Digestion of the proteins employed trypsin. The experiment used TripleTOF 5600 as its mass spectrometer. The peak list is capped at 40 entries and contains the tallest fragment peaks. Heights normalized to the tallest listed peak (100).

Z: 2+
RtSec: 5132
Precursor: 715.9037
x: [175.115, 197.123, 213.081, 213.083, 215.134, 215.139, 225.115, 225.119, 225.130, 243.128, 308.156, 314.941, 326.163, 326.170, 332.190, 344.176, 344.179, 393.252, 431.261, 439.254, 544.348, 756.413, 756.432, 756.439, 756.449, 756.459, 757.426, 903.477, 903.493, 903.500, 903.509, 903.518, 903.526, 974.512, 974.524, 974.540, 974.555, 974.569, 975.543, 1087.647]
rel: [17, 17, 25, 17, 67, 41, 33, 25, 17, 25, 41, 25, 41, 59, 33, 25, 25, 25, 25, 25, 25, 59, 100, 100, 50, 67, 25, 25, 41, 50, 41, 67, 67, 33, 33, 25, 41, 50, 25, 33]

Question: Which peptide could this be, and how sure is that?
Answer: ELTLAFPDIVNAK [99%]

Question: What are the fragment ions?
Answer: 215.14 a2, 225.12 b2-18, 326.17 b3-18, 332.19 y3, 344.18 b3, 431.26 y4, 439.25 b4-18, 544.35 y5, 756.43 y7, 903.49 y8, 974.52 y9

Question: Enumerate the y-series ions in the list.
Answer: y3, y4, y5, y7, y8 and y9.